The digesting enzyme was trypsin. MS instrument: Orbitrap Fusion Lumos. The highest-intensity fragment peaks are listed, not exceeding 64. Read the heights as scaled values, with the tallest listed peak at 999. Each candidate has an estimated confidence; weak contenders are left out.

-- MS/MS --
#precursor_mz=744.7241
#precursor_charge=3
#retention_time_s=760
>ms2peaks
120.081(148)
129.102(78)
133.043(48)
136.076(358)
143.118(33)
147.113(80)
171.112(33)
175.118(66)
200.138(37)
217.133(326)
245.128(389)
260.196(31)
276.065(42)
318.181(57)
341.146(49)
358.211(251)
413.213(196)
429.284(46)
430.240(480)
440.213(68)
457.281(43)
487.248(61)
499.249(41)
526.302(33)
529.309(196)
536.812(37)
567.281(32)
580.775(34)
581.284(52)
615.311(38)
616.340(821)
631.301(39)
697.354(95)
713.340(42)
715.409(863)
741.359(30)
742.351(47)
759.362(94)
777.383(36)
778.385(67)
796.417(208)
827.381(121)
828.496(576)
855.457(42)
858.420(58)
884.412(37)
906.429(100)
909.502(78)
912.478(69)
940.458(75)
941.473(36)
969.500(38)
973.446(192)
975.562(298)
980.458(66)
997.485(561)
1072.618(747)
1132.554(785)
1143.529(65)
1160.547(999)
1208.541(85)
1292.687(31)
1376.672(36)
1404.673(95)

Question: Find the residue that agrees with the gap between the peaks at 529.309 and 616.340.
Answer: The gap equals 87.031 and corresponds to serine (S), which has a residue mass of 87.032.

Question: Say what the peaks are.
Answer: 175.118 = y1 +R; 430.240 = y4 +PAS; 529.309 = y5 +V; 616.340 = y6 +S; 715.409 = y7 +V; 358.211 = y7 2+; 828.496 = y8 +L; 975.562 = y9 +F; 1072.618 = y10 +P; 536.812 = y10 2+; 1292.687 = y12 +GY; 171.112 = b2 +GL; 487.248 = b4 +C[Carbamidomethyl]R; 713.340 = b6 +PE; 827.381 = b7 +N; 940.458 = b8 +I; 997.485 = b9 +G; 499.249 = b9 2+; 1160.547 = b10 +Y; 580.775 = b10 2+; 1404.673 = b12 +PF; 245.128 = y2-NH3; 413.213 = y4-NH3; 980.458 = b9-NH3; 1143.529 = b10-NH3; 143.118 = a2; 1132.554 = a10; 1376.672 = a12; 341.146 = internal PEN; 457.281 = internal PFLV; 120.081 = immonium F; 133.043 = immonium C(cam); 136.076 = immonium Y

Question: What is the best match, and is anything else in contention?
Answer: GLC[Carbamidomethyl]RPENIGYPFLVSVPASR (confidence 99%)

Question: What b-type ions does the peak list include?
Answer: b2, b4, b6, b7, b8, b9, b10 and b12.

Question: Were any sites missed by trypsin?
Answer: Zero.